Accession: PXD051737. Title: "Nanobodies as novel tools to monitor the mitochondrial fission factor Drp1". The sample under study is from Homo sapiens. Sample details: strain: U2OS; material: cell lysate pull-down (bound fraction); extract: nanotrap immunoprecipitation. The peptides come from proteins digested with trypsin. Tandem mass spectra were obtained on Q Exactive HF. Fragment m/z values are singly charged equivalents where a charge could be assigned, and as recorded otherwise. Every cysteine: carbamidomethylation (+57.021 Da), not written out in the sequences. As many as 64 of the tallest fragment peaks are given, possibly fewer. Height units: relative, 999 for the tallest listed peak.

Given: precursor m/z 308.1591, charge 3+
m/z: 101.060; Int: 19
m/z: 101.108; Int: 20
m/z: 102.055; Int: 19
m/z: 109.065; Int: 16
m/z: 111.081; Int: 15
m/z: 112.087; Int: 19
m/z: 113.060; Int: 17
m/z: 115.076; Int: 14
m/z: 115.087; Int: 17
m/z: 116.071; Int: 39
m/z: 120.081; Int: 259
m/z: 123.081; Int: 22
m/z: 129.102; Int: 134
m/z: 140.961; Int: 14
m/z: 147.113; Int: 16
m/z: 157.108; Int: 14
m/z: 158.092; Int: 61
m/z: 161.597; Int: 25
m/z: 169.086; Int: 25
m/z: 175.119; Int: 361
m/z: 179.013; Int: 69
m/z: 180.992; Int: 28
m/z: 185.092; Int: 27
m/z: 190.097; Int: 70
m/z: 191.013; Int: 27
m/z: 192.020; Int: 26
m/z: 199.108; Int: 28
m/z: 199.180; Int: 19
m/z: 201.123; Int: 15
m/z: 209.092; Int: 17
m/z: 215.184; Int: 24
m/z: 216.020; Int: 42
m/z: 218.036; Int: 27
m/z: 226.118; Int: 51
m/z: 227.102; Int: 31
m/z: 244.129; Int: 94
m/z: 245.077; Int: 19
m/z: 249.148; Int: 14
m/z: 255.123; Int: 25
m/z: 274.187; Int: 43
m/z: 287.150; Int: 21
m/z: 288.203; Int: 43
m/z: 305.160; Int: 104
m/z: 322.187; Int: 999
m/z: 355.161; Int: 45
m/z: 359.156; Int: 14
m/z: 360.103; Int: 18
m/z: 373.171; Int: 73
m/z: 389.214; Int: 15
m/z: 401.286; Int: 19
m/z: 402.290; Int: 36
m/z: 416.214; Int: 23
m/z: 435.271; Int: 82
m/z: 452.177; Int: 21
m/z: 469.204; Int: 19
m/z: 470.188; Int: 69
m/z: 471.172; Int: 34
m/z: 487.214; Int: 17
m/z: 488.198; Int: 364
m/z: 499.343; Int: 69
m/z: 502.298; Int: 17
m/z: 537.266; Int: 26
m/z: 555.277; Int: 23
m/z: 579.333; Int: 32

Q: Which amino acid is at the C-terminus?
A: Arginine, R.

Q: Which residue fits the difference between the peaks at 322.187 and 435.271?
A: Spacing 113.084 -> leucine or isoleucine (L/I), residue mass 113.084.

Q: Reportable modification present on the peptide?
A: No.

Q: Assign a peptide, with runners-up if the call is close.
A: KDEDLFR, 0.99

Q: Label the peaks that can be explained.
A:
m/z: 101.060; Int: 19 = ?
m/z: 101.108; Int: 20 = a1
m/z: 102.055; Int: 19 = imm E
m/z: 109.065; Int: 16 = ?
m/z: 111.081; Int: 15 = ?
m/z: 112.087; Int: 19 = imm R-NH3
m/z: 113.060; Int: 17 = ?
m/z: 115.076; Int: 14 = ?
m/z: 115.087; Int: 17 = ?
m/z: 116.071; Int: 39 = ?
m/z: 120.081; Int: 259 = imm F
m/z: 123.081; Int: 22 = ?
m/z: 129.102; Int: 134 = ?
m/z: 140.961; Int: 14 = ?
m/z: 147.113; Int: 16 = ?
m/z: 157.108; Int: 14 = y1-H2O
m/z: 158.092; Int: 61 = y1-NH3
m/z: 161.597; Int: 25 = y2++
m/z: 169.086; Int: 25 = ?
m/z: 175.119; Int: 361 = y1
m/z: 179.013; Int: 69 = ?
m/z: 180.992; Int: 28 = ?
m/z: 185.092; Int: 27 = ?
m/z: 190.097; Int: 70 = ?
m/z: 191.013; Int: 27 = ?
m/z: 192.020; Int: 26 = ?
m/z: 199.108; Int: 28 = ?
m/z: 199.180; Int: 19 = ?
m/z: 201.123; Int: 15 = ?
m/z: 209.092; Int: 17 = ?
m/z: 215.184; Int: 24 = ?
m/z: 216.020; Int: 42 = ?
m/z: 218.036; Int: 27 = ?
m/z: 226.118; Int: 51 = b2-H2O
m/z: 227.102; Int: 31 = b2-NH3
m/z: 244.129; Int: 94 = b2
m/z: 245.077; Int: 19 = int. DE
m/z: 249.148; Int: 14 = ?
m/z: 255.123; Int: 25 = ?
m/z: 274.187; Int: 43 = ?
m/z: 287.150; Int: 21 = ?
m/z: 288.203; Int: 43 = ?
m/z: 305.160; Int: 104 = y2-NH3
m/z: 322.187; Int: 999 = y2
m/z: 355.161; Int: 45 = b3-H2O
m/z: 359.156; Int: 14 = ?
m/z: 360.103; Int: 18 = int. DED
m/z: 373.171; Int: 73 = b3
m/z: 389.214; Int: 15 = ?
m/z: 401.286; Int: 19 = ?
m/z: 402.290; Int: 36 = ?
m/z: 416.214; Int: 23 = ?
m/z: 435.271; Int: 82 = y3
m/z: 452.177; Int: 21 = ?
m/z: 469.204; Int: 19 = ?
m/z: 470.188; Int: 69 = b4-H2O
m/z: 471.172; Int: 34 = b4-NH3
m/z: 487.214; Int: 17 = ?
m/z: 488.198; Int: 364 = b4
m/z: 499.343; Int: 69 = ?
m/z: 502.298; Int: 17 = ?
m/z: 537.266; Int: 26 = ?
m/z: 555.277; Int: 23 = ?
m/z: 579.333; Int: 32 = ?

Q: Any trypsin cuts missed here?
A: 1 missed: after K1.

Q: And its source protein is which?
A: Barrier-to-autointegration factor (BANF1, O75531), residues 54 to 60.